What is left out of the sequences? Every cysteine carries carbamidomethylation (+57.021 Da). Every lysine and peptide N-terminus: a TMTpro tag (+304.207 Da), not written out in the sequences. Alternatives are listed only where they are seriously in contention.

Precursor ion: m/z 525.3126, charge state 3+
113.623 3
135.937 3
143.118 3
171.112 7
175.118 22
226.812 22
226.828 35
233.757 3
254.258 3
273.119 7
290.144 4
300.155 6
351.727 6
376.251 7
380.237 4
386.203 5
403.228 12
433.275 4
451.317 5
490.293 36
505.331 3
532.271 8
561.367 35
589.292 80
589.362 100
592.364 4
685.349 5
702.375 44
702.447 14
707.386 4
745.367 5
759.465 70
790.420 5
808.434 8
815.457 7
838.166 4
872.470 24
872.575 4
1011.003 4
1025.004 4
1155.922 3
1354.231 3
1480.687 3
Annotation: 175.12 [y1] | 290.14 [y2] | 403.23 [y3] | 532.27 [y4] | 589.29 [y5] | 702.38 [y6] | 815.46 [y7] | 872.47 [y8] | 376.25 [b1] | 433.28 [b2] | 490.29 [b3] | 589.36 [b4] | 702.45 [b5] | 759.47 [b6] | 273.12 [y2-NH3] | 386.20 [y3-NH3] | 685.35 [y6-NH3] | 561.37 [a4] | 143.12 [internal-IG-CO] | 171.11 [internal-IG] | 300.16 [internal-LGE]
Peptide matches:
1. AGGVIGILGELDR (0.65)
2. AGGVLGILGELDR (0.35)
The sequence fits with Ile and with Leu.
Observed mass: 1572.916 Da

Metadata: Peptides were generated by digestion with trypsin. The spectra were recorded on Orbitrap Fusion Lumos.